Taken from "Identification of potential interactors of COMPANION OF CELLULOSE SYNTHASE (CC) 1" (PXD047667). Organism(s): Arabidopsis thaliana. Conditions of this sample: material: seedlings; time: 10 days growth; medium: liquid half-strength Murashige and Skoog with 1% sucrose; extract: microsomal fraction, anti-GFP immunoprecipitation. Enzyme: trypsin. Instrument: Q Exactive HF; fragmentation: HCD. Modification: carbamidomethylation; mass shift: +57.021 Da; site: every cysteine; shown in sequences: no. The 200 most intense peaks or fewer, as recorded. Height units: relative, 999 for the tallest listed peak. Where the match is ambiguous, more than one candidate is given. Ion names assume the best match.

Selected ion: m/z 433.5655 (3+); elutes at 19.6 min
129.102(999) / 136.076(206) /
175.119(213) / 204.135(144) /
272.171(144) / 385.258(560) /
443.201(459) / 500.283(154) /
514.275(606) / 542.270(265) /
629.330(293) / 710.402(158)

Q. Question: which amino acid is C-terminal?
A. Arginine [R].

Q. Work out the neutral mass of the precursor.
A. 1297.675 Da, where the mass equals 3 times (m/z − 1.00728).

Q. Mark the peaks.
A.
* 514.275 = y9²⁺
* 385.258 = y3
* 443.201 = b4
* 629.330 = y5
* 542.270 = b5
* 175.119 = y1
* 500.283 = y4
* 272.171 = y2

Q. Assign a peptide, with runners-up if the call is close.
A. RDNGVKEDIPR
Conf.: confident

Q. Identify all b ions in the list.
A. b4 and b5.

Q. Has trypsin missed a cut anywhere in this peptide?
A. 2 in total, after R1 and K6.

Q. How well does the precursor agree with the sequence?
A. Calculated m/z 433.5652 implies an error of +0.6 ppm.

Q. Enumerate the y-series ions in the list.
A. y1, y2, y3, y4, y5 and y9.